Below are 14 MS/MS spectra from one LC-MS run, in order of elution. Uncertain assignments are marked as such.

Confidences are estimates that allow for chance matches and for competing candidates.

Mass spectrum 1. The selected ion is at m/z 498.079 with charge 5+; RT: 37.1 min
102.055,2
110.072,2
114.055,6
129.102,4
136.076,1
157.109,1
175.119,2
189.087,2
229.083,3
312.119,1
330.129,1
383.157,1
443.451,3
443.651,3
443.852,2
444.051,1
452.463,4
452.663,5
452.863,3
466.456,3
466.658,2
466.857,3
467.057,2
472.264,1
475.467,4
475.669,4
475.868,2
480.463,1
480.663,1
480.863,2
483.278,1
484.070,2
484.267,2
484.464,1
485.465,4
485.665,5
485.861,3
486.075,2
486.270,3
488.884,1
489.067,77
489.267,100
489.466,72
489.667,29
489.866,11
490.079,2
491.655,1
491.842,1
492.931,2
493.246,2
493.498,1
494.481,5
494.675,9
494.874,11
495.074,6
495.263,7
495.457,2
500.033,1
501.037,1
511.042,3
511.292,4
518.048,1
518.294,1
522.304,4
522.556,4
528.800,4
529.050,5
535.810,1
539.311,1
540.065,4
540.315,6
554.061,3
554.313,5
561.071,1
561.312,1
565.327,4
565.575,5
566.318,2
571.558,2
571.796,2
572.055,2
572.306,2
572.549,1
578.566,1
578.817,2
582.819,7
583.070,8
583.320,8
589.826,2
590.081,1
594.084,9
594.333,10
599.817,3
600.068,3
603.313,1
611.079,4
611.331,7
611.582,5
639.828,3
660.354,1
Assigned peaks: no ion series assigned
Peptide call: unidentified
Precursor neutral mass: 2485.359 Da

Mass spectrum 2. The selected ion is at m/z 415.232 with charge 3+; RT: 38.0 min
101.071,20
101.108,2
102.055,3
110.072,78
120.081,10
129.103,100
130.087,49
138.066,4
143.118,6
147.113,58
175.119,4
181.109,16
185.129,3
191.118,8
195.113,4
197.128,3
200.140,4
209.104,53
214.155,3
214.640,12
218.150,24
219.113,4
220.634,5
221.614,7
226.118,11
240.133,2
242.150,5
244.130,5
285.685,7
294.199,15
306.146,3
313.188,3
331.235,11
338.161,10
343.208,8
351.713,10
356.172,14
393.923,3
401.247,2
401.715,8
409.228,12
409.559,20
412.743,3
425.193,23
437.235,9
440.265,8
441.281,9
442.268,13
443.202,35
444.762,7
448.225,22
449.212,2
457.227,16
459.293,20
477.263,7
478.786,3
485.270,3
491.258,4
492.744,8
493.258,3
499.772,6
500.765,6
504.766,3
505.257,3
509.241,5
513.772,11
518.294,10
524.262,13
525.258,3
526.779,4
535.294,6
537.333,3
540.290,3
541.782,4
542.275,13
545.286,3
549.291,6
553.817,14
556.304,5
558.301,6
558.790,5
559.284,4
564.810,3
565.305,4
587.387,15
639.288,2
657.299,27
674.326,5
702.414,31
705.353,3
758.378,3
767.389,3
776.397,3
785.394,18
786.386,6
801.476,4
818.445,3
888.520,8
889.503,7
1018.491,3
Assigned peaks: 101.108 a1, 129.103 y1-H2O, 130.087 y1-NH3, 143.118 imm K(ac), 147.113 y1, 200.140 b2, 285.685 y5-NH3²⁺, 294.199 y5²⁺, 313.188 internal AAK[Acetyl], 351.713 y6²⁺, 409.228 prec-H2O³⁺, 409.559 prec-NH3³⁺, 441.281 y4-H2O, 442.268 y4-NH3, 459.293 y4, 513.772 y10-H2O²⁺, 524.262 b6-H2O, 540.290 b11-H2O²⁺, 542.275 b6, 549.291 b11²⁺, 558.301 y11²⁺, 587.387 y5, 639.288 b7-H2O, 657.299 b7, 702.414 y6, 767.389 b8-H2O, 785.394 b8
Peptide call: KANGNGDKAAK[Acetyl]K
Estimated probability: 0.25
Alternatives: KANGNGKDAAK[Acetyl]K (0.20)
The peaks leave doubt about the order of one residue pair.
Precursor neutral mass: 1242.674 Da

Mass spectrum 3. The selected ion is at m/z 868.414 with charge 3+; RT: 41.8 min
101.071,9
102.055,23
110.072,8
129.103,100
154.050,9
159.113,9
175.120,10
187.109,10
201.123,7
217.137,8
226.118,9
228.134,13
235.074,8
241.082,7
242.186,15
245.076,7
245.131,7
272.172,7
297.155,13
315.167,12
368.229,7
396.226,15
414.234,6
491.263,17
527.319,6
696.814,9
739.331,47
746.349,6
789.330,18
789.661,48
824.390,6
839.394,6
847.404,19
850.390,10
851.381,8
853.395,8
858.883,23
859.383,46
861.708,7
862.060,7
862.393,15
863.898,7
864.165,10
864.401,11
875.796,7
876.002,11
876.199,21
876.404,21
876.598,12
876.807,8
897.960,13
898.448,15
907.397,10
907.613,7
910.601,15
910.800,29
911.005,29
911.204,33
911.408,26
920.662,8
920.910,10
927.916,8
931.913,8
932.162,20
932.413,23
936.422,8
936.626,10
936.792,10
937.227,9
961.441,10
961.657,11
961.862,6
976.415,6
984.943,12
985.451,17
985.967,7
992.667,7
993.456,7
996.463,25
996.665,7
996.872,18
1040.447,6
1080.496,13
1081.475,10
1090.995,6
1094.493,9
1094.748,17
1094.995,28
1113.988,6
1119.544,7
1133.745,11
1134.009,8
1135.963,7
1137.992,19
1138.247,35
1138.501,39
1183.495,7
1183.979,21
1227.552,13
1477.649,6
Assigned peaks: no ion series assigned
Peptide call: no reliable match
Precursor neutral mass: 2602.220 Da

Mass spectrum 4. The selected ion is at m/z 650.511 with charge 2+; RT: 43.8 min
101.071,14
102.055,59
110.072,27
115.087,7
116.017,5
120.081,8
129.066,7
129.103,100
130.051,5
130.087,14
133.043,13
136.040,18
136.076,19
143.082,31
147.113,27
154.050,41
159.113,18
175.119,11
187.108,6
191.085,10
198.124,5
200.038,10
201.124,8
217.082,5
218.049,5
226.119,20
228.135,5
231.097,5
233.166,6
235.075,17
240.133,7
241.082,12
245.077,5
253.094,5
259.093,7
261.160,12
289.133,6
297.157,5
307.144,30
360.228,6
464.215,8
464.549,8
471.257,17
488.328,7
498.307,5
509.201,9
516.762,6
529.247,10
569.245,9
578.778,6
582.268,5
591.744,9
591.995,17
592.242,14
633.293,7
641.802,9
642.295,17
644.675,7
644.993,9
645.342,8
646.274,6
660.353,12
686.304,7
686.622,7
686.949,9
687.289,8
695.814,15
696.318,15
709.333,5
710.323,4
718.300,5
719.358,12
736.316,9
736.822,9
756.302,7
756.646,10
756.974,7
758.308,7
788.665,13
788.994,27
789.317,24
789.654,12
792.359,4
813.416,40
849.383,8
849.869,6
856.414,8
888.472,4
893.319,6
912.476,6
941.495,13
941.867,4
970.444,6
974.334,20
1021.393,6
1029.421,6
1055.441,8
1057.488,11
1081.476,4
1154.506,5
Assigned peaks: no ion series assigned
Peptide call: unidentified
Precursor neutral mass: 1299.007 Da

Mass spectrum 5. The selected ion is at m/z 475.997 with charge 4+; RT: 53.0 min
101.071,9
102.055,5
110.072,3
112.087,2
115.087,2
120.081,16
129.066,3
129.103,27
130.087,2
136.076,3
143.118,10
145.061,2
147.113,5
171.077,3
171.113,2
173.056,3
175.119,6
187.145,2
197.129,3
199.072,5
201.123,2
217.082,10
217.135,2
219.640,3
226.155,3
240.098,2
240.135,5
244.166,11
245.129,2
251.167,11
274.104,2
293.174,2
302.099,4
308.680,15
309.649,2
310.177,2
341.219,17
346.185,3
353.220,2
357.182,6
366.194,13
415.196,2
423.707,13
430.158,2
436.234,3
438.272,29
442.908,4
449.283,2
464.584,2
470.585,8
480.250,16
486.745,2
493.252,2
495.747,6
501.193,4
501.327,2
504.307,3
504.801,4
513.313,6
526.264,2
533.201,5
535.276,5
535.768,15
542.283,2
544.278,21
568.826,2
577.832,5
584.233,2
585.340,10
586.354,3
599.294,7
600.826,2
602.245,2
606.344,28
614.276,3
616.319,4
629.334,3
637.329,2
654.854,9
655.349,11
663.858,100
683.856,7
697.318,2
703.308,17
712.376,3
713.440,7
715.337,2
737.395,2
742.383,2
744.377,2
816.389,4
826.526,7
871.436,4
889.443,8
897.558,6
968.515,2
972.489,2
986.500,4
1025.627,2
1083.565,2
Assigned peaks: no ion series assigned
Peptide call: no confident match
Precursor neutral mass: 1899.959 Da
Seems to contain ions of: TDGEQALKFPPPK, 3+, precursor 476.59. Ions: 147.113 y1, 217.082 b2, 244.166 y2, 274.104 b3, 341.219 y3, 438.272 y4, 585.340 y5, 602.245 b6, 897.558 y8

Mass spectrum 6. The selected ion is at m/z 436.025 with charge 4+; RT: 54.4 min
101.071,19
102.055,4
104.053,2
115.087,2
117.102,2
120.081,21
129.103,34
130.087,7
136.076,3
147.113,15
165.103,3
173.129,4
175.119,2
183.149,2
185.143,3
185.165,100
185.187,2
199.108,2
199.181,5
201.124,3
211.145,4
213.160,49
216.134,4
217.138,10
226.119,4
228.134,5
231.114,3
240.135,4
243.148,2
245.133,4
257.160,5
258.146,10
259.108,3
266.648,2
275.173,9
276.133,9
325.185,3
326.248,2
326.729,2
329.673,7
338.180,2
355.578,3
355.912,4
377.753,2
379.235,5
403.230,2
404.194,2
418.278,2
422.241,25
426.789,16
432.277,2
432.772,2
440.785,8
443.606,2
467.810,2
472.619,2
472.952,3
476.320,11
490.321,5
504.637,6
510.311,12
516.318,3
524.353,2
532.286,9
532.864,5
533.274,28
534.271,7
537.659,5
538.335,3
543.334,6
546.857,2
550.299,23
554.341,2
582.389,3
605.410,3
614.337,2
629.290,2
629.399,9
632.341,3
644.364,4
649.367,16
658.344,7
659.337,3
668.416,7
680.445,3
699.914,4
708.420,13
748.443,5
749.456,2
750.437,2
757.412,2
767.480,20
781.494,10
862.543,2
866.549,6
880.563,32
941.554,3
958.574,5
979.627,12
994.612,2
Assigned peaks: 101.071 imm Q, 120.081 imm F, 129.103 y1-H2O, 130.087 y1-NH3, 147.113 y1, 173.129 internal LS-CO, 183.149 internal PL-CO, 185.165 a2, 201.124 internal LS, 211.145 internal PL, 213.160 b2, 216.134 internal SK, 228.134 internal VQ, 243.148 internal KN, 257.160 y2-H2O, 258.146 y2-NH3, 275.173 y2, 276.133 internal QF, 325.185 y5²⁺, 326.248 b3, 404.194 internal QFQ, 422.241 y3, 432.277 b8-NH3²⁺, 440.785 b8²⁺, 443.606 y11³⁺, 472.619 y12³⁺, 472.952 y12³⁺ 13C, 510.311 y13³⁺, 524.353 b5-NH3, 532.286 y4-H2O, 533.274 y4-NH3, 543.334 y14³⁺, 546.857 b10²⁺, 550.299 y4, 632.341 y5-NH3, 649.367 y5, 699.914 y12-NH3²⁺, 708.420 y12²⁺, 748.443 y6, 862.543 b8-H2O, 880.563 b8, 941.554 y8-NH3, 958.574 y8
Peptide call: LVLSKNKPLVVQFQK
Estimated probability: 0.99
Precursor neutral mass: 1740.071 Da | Residues whose order the peaks leave open: K5-K7

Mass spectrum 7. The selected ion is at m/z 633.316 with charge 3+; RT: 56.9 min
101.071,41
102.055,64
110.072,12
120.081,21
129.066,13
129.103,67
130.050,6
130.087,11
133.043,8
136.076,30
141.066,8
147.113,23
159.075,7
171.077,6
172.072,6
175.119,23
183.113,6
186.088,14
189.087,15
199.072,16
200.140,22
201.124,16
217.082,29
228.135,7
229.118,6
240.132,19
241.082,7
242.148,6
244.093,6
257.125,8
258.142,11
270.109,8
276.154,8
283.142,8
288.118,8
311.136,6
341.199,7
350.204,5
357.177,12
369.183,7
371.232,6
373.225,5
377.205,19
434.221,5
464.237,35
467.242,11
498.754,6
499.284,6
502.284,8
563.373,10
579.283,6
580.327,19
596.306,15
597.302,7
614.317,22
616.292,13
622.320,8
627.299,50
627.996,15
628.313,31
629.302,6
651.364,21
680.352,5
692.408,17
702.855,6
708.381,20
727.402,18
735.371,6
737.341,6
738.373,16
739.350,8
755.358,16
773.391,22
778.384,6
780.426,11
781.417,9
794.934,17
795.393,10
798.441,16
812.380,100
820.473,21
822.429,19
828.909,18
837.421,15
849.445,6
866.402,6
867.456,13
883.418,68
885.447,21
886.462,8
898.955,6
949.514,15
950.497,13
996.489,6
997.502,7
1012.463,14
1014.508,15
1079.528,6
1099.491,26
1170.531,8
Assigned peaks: no ion series assigned
Peptide call: no peptide assigned
Precursor neutral mass: 1896.926 Da
Seems to contain ions of: EKLQDIASEAGQYSTEK, 3+, precursor 632.98. Ions: 147.113 y1, 258.142 b2, 276.154 y2, 371.232 b3, 377.205 y3, 464.237 y4, 499.284 b4, 614.317 b5, 627.299 y5, 727.402 b6, 755.358 y6, 798.441 b7, 812.380 y7, 883.418 y8, 1012.463 y9, 1014.508 b9, 1099.491 y10, 1170.531 y11

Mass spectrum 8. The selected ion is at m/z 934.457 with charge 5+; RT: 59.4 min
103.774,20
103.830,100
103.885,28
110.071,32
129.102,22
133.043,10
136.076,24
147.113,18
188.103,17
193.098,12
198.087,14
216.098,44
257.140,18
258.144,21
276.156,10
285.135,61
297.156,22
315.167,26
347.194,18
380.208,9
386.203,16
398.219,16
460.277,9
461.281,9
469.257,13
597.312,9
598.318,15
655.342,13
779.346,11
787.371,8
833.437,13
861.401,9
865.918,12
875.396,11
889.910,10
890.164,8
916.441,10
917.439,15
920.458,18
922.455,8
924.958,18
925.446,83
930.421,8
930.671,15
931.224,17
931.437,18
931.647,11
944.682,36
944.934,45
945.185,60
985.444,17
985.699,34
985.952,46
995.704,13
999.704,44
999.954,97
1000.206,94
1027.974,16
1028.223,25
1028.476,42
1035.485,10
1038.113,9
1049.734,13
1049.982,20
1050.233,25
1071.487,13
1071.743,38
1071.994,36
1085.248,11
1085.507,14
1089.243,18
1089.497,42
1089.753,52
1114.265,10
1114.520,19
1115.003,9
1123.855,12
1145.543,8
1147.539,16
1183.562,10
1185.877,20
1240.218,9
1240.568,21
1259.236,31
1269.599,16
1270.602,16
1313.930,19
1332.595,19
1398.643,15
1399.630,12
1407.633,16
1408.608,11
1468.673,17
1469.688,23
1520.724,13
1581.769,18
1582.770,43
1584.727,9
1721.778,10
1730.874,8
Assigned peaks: no ion series assigned
Peptide call: not identified
Precursor neutral mass: 4667.249 Da

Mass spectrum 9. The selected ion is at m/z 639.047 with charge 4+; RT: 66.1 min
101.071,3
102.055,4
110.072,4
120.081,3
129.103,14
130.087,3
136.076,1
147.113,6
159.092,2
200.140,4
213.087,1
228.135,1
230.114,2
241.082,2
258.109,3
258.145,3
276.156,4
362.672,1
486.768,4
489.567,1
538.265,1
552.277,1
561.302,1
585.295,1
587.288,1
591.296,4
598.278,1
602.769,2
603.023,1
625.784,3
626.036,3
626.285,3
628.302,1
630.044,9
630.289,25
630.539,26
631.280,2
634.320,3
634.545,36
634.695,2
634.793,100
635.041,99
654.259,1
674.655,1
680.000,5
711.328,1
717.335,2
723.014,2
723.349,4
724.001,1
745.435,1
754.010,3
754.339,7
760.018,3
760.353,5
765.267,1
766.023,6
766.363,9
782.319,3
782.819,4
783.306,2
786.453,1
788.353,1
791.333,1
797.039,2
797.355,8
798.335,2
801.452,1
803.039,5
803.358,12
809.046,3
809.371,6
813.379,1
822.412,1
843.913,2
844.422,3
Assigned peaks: no ion series assigned
Peptide call: unidentified
Precursor neutral mass: 2552.159 Da

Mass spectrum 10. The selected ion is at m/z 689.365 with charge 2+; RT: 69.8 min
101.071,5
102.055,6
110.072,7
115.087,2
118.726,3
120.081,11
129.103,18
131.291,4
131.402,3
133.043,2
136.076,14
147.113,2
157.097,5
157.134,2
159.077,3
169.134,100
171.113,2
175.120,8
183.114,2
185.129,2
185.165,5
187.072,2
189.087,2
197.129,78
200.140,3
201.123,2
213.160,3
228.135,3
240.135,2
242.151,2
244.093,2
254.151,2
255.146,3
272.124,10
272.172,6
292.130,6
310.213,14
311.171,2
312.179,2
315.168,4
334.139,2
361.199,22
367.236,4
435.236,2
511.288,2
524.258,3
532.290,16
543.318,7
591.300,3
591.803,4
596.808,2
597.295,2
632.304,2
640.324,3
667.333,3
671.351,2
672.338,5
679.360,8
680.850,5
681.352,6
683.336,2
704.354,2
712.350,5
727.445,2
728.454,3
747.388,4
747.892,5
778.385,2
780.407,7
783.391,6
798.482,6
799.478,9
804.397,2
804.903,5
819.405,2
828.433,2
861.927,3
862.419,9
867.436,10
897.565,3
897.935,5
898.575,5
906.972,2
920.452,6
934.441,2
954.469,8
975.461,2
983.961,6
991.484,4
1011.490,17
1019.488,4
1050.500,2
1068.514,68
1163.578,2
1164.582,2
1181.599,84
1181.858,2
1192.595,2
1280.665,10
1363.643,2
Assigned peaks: no ion series assigned
Peptide call: no reliable match
Precursor neutral mass: 1376.715 Da
Seems to contain ions of: VGDADDITSSLAHAHVDWR, 3+, precursor 689.00. Ions: 157.097 b2, 175.120 y1, 272.124 b3, 361.199 y2, 712.350 y5, 783.391 y6, 920.452 y7, 991.484 y8

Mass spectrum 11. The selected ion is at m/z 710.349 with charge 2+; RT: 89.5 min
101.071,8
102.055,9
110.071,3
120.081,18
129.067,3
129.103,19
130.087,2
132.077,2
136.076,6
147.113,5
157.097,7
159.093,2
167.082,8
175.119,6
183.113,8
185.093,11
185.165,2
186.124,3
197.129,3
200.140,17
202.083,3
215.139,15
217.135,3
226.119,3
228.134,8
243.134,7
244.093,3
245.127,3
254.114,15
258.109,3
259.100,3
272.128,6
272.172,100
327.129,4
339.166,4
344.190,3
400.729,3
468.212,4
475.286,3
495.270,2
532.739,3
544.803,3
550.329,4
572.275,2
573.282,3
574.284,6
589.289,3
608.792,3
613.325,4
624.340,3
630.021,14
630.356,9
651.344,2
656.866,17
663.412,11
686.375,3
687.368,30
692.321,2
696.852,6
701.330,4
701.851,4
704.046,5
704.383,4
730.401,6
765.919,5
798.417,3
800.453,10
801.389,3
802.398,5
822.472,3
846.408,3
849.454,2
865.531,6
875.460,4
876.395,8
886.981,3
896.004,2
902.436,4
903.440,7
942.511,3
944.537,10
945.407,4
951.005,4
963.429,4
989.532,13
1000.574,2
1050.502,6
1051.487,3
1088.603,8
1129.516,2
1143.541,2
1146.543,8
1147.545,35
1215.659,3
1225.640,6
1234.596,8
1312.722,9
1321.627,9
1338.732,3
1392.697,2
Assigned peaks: no ion series assigned
Peptide call: no confident match
Precursor neutral mass: 1418.683 Da
Seems to contain ions of: EIPPELILPDNVLPDKAEK, 3+, precursor 710.73. Ions: 147.113 y1, 243.134 b2, 475.286 y4, 687.368 y6, 800.453 y7, 1225.640 y11, 1338.732 y12

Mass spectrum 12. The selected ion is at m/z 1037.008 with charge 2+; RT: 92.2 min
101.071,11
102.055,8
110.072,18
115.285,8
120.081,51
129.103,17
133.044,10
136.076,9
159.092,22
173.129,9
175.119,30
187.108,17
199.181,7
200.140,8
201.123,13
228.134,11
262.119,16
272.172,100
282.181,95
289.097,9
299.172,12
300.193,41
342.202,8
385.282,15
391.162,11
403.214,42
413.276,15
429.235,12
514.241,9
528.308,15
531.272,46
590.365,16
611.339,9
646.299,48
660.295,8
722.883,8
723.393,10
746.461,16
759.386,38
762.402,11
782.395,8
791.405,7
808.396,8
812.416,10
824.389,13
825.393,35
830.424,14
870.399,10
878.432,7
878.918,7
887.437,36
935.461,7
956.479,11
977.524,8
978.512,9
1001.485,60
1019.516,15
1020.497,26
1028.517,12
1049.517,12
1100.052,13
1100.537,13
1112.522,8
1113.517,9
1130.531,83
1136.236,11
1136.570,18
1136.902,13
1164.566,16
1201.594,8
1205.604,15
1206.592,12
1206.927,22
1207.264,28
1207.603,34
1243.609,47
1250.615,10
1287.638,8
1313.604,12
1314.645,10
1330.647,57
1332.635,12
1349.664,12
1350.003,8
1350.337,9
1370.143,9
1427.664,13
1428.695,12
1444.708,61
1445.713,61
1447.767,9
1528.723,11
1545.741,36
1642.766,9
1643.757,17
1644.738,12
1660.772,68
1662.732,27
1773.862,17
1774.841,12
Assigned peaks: 101.071 a1, 110.072 imm H, 136.076 imm Y, 159.092 imm W, 175.119 y1, 200.140 a2, 228.134 b2, 299.172 b3, 514.241 y5-NH3, 531.272 y5, 870.399 b8-H2O, 878.432 y8, 878.918 y16-H2O²⁺, 935.461 y9, 1001.485 b9, 1774.841 y16
Peptide call: QVASWNAMIHGYALNGNAR
Estimated probability: 0.30
Precursor neutral mass: 2072.001 Da

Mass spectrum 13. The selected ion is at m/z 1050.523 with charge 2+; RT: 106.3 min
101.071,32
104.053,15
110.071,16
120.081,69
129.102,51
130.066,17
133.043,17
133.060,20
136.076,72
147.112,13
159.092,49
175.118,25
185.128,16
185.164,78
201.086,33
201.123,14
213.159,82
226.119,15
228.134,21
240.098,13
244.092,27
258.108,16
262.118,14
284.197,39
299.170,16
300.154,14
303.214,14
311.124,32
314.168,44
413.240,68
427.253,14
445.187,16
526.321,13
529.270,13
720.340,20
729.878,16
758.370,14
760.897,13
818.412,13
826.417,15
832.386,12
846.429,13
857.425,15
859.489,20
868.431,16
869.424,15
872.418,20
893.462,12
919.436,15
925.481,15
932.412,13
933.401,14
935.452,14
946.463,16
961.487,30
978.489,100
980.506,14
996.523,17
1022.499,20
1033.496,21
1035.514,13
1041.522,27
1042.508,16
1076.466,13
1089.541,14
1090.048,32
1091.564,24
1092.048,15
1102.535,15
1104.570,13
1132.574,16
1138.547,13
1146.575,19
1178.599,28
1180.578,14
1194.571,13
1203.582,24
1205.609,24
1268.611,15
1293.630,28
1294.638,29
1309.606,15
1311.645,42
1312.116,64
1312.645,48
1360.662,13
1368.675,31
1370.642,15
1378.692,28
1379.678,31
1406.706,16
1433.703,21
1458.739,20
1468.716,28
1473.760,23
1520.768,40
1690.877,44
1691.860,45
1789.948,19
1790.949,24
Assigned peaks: no ion series assigned
Peptide call: none found
Precursor neutral mass: 2099.031 Da

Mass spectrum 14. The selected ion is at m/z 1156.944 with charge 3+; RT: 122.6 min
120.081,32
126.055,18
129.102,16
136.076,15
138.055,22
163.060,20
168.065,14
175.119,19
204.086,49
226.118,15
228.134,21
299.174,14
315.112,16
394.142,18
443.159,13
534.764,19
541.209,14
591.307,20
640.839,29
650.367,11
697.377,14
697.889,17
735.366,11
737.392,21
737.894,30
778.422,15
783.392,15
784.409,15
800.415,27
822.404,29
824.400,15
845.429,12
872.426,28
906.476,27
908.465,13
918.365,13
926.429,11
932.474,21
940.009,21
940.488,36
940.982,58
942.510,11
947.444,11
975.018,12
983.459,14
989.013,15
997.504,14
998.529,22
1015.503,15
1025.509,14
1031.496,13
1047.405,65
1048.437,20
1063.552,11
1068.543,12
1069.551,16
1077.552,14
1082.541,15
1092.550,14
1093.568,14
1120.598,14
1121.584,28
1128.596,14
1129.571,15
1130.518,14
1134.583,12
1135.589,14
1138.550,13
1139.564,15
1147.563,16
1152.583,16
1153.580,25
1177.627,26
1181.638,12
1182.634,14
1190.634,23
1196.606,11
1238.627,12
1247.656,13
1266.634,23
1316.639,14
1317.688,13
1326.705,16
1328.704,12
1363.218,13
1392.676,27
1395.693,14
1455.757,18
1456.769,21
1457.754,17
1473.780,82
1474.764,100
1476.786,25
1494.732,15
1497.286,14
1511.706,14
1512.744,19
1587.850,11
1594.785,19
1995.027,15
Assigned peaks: no ion series assigned
Peptide call: none found
Precursor neutral mass: 3467.810 Da

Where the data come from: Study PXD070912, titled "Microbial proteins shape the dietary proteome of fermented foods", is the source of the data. Bead-beating lysis in 5% SDS, S-Trap digestion with trypsin, 1 µg peptides on 75 cm PepMap C18 nanoLC, 140 min gradient, Orbitrap Exploris 480 DDA top-15. Conditions of this sample: material: tempeh; extract: SDS lysate, S-Trap tryptic peptides. The digestion used trypsin. The measurements used Orbitrap Exploris 480 as the mass spectrometer and HCD for fragmentation.